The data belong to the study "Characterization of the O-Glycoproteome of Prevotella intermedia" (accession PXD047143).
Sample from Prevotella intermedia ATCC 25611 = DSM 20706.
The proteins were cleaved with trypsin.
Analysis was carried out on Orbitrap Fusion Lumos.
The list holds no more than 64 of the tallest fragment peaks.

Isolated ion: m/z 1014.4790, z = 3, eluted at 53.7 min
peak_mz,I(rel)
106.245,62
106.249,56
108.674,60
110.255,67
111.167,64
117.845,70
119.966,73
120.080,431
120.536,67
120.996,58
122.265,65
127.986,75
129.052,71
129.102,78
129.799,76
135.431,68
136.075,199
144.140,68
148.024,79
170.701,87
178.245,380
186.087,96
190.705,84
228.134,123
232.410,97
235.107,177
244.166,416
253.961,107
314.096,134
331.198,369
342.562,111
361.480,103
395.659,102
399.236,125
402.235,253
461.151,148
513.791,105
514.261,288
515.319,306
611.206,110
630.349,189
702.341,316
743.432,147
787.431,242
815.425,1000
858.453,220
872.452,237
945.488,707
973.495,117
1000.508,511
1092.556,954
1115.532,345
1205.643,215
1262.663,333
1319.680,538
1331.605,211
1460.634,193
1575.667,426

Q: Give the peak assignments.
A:
| m/z | ion |
|---|---|
| 244.166 | y2 +PK |
| 331.198 | y3 +S |
| 402.235 | y4 +A |
| 515.319 | y5 +L |
| 630.349 | y6 +D |
| 743.432 | y7 +I |
| 858.453 | y8 +D |
| 945.488 | y9 +S |
| 1092.556 | y10 +F |
| 1205.643 | y11 +L |
| 1262.663 | y12 +G |
| 1319.680 | y13 +G |
| 399.236 | b3 +RIE |
| 514.261 | b4 +D |
| 702.341 | b6 +ST |
| 815.425 | b7 +L |
| 872.452 | b8 +G |
| 1000.508 | b9 +Q |
| 1115.532 | b10 +D |
| 1331.605 | b12 +SE |
| 1575.667 | b14 +ED |
| 129.102 | y1-H2O |
| 787.431 | a7 |
| 186.087 | internal-GQ |
| 228.134 | internal-GGL |
| 235.107 | internal-FS |
| 461.151 | internal-DSEE |
| 120.080 | imm. F |

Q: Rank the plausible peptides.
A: RIEDSTLGQDSEEDFGGLFSDIDLASPK (high, 99%)

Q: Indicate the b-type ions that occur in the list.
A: b3, b4, b6, b7, b8, b9, b10, b12 and b14.